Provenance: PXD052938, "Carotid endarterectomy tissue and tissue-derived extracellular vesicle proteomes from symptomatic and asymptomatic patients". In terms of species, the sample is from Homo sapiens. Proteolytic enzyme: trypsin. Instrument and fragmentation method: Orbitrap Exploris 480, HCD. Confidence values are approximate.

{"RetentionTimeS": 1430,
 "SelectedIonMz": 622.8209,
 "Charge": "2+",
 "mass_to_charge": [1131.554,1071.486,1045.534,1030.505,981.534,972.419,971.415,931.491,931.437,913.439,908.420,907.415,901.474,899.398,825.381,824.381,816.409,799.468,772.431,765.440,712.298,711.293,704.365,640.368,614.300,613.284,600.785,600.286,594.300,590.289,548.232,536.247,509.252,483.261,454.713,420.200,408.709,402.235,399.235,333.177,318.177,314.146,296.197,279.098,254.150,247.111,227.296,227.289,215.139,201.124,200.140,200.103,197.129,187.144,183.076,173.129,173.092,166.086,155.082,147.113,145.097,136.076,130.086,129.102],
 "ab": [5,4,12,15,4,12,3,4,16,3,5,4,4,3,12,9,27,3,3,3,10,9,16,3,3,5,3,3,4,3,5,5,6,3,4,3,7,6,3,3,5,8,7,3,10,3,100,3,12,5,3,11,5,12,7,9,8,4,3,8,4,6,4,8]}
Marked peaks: 147.113 y1, 402.235 y4, 816.409 y8, 408.709 y8 2+, 931.437 y9, 1030.505 y10, 1131.554 y11, 215.139 b2, 129.102 y1-H2O, 130.086 y1-NH3, 197.129 b2-H2O, 296.197 b3-H2O, 187.144 a2
Best match: ITVDPTTDGPTK [0.90]
Modifications: none
Theoretical neutral mass: 1243.6296 Da
Error: -1.9 ppm
Matched intensity: 26%
Bond coverage: 6 of 11
Neutral mass: 1243.627 Da
Stretches of unproven order: P5-D8, G9-T11